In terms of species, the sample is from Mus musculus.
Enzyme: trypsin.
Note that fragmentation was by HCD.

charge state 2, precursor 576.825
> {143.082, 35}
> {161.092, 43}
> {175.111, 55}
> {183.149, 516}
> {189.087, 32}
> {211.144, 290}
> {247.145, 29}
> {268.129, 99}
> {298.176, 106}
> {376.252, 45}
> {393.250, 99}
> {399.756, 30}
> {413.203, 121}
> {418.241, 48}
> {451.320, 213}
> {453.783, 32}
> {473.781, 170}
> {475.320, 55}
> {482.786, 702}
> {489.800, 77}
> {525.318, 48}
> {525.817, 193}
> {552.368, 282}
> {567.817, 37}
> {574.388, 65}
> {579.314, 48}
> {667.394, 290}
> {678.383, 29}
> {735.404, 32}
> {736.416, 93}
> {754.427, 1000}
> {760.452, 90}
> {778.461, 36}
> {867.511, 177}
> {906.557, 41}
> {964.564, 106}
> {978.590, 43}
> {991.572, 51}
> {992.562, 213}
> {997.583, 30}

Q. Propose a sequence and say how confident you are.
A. STPLSDTK[TMTpro] (confidence 99%)

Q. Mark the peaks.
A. 451.32 [y(1) +K[TMTpro]] | 552.37 [y(2) +T] | 667.39 [y(3) +D] | 754.43 [y(4) +S] | 867.51 [y(5) +L] | 964.56 [y(6) +P] | 482.79 [y(6)++] | 189.09 [b(2) +ST] | 736.42 [y(4)-H2O] | 473.78 [y(6)-H2O++] | 268.13 [b(3)-H2O] | 161.09 [a(2)] | 567.82 [precursor-H2O++] | 183.15 [int. PL-CO] | 211.14 [int. PL] | 298.18 [int. PLS] | 413.20 [int. PLSD]

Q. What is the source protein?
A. Microtubule-associated protein 1B (Map1b, P14873), residues 740 to 747.

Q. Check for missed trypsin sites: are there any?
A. The peptide contains none.

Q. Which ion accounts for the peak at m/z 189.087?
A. The annotation at m/z 189.087 is b(2), which stands for the first 2 residues (ST), charge 1+.

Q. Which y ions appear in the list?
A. y1, y2, y3, y4, y5 and y6.